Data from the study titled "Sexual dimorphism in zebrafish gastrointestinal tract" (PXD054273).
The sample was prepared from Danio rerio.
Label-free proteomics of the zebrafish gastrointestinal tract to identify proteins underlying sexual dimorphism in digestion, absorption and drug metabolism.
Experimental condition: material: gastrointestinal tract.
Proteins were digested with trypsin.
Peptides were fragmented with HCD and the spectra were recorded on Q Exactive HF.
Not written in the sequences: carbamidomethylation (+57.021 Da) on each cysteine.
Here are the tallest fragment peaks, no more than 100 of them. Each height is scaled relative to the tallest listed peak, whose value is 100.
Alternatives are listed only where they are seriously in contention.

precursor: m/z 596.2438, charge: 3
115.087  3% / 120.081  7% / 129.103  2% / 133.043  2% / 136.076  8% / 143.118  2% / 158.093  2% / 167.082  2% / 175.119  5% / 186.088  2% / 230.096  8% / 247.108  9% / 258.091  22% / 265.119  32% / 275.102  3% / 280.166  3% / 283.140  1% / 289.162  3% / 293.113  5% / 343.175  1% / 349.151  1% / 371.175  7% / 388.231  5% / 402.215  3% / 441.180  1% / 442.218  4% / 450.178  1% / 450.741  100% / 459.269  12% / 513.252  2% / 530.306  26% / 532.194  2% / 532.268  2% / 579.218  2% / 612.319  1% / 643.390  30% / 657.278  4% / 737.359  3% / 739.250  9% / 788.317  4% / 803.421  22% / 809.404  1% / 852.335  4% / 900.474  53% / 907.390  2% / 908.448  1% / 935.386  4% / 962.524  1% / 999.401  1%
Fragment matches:
175.119 y1
450.178 y3
579.218 y4
739.250 y5
852.335 y6
999.401 y7
657.278 b5
788.317 b6
935.386 b7
158.093 y1-NH3
907.390 a7
120.081 immonium F
133.043 immonium C(cam)
Top candidate: NRPCEMFICECDR
Certainty: fairly high, 90%
Mods: only the fixed ones; Elemental formula: C70H111N23O24S4; Precursor mass error: +2.3 ppm; Intensity explained: 11%; Species: Danio rerio; Order not shown by the fragments: N1-E5, C11-D12
Probably co-isolated: EYPCLAAVNR (2+, m/z 596.79): y2 289.162, b2 293.113, y3 388.231, y4 459.269, y5 530.306, y6 643.390, y7 803.421, y8 900.474